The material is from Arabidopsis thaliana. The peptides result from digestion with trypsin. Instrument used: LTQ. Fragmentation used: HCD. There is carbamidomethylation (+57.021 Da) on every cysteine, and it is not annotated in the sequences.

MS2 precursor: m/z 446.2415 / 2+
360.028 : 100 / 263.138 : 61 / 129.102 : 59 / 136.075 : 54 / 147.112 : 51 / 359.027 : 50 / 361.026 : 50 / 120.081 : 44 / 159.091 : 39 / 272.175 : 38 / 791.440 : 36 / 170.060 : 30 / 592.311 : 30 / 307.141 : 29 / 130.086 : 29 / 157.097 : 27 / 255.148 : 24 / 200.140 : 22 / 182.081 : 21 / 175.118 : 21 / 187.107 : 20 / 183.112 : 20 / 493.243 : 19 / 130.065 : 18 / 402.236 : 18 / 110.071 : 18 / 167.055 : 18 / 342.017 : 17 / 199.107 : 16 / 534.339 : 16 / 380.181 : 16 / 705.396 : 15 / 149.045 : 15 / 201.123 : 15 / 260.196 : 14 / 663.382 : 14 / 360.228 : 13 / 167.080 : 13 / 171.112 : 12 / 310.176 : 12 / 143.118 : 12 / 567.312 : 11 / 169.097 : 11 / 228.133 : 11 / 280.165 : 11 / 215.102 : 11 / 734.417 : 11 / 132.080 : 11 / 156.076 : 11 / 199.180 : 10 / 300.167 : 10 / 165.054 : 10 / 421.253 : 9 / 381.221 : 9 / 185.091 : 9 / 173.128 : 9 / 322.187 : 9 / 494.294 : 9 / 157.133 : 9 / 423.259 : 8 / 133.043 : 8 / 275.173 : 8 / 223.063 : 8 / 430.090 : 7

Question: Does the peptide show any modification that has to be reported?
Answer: No, none.

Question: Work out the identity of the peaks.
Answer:
129.102 y1-H2O
130.086 y1-NH3
133.043 imm. C(cam)
147.112 y1
159.091 imm. W
272.175 a2
300.167 b2
307.141 y2
493.243 y4
592.311 y5
705.396 y6

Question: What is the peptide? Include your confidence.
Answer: WLVSVCK (confidence 99%)
Probably mixed in: VGAELVFR (2+), giving b2 157.097, y1 175.118, b3 228.133, y2 322.187, y3 421.253, y4 534.339, y5 663.382, y6 734.417, y7 791.440